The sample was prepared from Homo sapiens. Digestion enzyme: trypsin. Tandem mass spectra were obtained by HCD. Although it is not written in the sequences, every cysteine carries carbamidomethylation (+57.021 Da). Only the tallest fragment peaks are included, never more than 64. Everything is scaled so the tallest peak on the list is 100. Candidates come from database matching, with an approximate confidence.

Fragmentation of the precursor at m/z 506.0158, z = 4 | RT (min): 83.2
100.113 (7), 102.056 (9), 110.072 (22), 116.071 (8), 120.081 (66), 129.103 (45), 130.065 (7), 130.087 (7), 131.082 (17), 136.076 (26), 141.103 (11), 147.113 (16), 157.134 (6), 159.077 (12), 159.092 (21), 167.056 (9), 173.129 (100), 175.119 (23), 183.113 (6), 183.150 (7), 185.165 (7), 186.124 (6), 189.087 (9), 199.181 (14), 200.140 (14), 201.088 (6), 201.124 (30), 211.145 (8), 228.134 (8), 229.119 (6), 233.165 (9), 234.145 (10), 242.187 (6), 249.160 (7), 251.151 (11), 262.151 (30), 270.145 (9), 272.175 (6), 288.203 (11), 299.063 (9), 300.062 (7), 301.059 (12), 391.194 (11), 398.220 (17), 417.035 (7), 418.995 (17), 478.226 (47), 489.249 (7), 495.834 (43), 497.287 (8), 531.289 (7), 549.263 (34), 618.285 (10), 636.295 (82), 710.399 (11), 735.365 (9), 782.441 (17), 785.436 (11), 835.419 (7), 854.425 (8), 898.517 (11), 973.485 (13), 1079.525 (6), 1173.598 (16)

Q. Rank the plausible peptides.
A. {"SLSTVEDLKAEIVSASESR": 0.99}

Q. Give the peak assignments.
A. 102.056: imm. E, 173.129: a2, 175.119: y1, 183.113: b2-H2O, 201.124: b2, 262.151: y2, 270.145: b3-H2O, 391.194: y3, 478.226: y4, 489.249: y9 2+, 549.263: y5, 618.285: y6-H2O, 636.295: y6, 735.365: y7, 1173.598: b11